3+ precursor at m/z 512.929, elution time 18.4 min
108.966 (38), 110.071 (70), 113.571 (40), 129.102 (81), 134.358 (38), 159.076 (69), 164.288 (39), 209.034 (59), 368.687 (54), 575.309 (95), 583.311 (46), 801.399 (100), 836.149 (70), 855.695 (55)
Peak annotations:
| m/z | ion |
|---|---|
| 801.399 | y7 |
| 575.309 | y5 |
| 110.071 | Imm-H |
| 159.076 | a2 |
| 368.687 | b7++ |
Candidate: GELKGHNPETGELR (60%)
Precursor neutral mass: 1535.765 Da

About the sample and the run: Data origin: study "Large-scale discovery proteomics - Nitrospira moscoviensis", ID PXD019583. The origin of the sample is Nitrospira moscoviensis. Recorded for this sample: run type: fraction series; strain: M-1; genome: NZ_CP011801.1; material: cells; medium: NOB mineral salts medium with nitrite; setting: membrane bioreactor, steady state; extract: soluble protein fraction, high pH reversed-phase fractionated; fraction: high pH fraction 8. Proteins were digested with trypsin. The measurements were made on Q Exactive.